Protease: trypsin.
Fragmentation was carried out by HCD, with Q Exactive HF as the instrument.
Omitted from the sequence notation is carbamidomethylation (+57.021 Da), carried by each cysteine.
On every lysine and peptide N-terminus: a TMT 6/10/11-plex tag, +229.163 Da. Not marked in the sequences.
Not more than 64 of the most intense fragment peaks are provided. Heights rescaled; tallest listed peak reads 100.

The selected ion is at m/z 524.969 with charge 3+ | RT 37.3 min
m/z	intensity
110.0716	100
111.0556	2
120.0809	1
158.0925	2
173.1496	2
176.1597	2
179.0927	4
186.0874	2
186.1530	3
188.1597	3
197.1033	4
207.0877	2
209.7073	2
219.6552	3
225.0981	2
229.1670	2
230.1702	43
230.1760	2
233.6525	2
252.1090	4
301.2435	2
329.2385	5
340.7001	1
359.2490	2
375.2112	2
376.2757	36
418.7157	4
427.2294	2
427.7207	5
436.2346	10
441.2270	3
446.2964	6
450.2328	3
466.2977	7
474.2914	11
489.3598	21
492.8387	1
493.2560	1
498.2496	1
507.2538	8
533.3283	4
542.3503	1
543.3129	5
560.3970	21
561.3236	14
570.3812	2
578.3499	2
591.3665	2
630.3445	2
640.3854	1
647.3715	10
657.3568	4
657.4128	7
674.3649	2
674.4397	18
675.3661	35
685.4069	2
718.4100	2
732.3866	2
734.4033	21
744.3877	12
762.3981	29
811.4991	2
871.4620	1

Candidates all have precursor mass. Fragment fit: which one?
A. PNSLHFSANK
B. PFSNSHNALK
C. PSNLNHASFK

B, namely PFSNSHNALK.

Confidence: confident
Explained peaks:
| m/z | ion |
|---|---|
| 376.2757 | y1 |
| 489.3598 | y2 |
| 560.3970 | y3 |
| 674.4397 | y4 |
| 811.4991 | y5 |
| 474.2914 | b2 |
| 561.3236 | b3 |
| 675.3661 | b4 |
| 762.3981 | b5 |
| 450.2328 | b6^2+ |
| 507.2538 | b7^2+ |
| 359.2490 | y1-NH3 |
| 657.4128 | y4-NH3 |
| 543.3129 | b3-H2O |
| 657.3568 | b4-H2O |
| 744.3877 | b5-H2O |
| 441.2270 | b6-H2O^2+ |
| 498.2496 | b7-H2O^2+ |
| 446.2964 | a2 |
| 533.3283 | a3 |
| 647.3715 | a4 |
| 734.4033 | a5 |
| 158.0925 | NA-CO internal |
| 186.0874 | NA internal |
| 197.1033 | SH-CO internal |
| 207.0877 | SH-H2O internal |
| 225.0981 | SH internal |
| 252.1090 | HN internal |
| 110.0716 | immonium H |
| 120.0809 | immonium F |
| 230.1702 | intact tag |